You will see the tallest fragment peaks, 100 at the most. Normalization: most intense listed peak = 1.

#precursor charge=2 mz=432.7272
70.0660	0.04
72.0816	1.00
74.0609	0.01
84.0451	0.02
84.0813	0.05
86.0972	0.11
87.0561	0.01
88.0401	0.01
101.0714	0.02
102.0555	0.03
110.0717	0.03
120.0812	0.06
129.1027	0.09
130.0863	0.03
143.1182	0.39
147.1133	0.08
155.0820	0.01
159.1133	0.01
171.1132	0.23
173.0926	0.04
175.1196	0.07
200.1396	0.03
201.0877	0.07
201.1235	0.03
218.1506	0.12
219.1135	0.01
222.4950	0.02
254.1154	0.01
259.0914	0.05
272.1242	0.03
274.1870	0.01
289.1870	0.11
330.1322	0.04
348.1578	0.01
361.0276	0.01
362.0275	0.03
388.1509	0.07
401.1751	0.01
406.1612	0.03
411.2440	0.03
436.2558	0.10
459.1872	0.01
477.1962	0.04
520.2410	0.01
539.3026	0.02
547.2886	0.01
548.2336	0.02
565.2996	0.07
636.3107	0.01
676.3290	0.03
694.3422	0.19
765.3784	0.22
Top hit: VAEEFAAK 0.99
PTMs: none | Chemical formula: C39H61N9O13 | Precursor mass error: +1.1 ppm | Explained intensity: 85% | Protein: Glutamine synthetase (SMACR_09041, A0A8S8ZJC2) | Protein's organism: Sordaria macrospora | Neutral mass: 863.440 Da
Labelled peaks: imm(V) (72.0816), imm(E-H2O) (84.0451), imm(K-NH3) (84.0813), imm(E) (102.0555), imm(F) (120.0812), y1-H2O (129.1027), y1-NH3 (130.0863), a2 (143.1182), y1 (147.1133), b2 (171.1132), int. AE-CO (173.0926), y2-H2O (200.1396), int. AE (201.0877), y2-NH3 (201.1235), y2 (218.1506), int. FA (219.1135), int. EE (259.0914), y3 (289.1870), int. AEE (330.1322), int. EFA (348.1578), int. EEF-H2O (388.1509), int. EEF (406.1612), y4 (436.2558), int. AEEF (477.1962), y5-H2O (547.2886), y5 (565.2996), y6-H2O (676.3290), y6 (694.3422), y7 (765.3784)

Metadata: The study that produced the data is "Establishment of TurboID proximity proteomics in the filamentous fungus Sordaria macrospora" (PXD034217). The sample analysed here came from Sordaria macrospora. The digesting enzyme was trypsin. The instrument used was Q Exactive HF. Peaks come from MaxQuant's processed lists, in which most multiply charged fragments are given as 1+.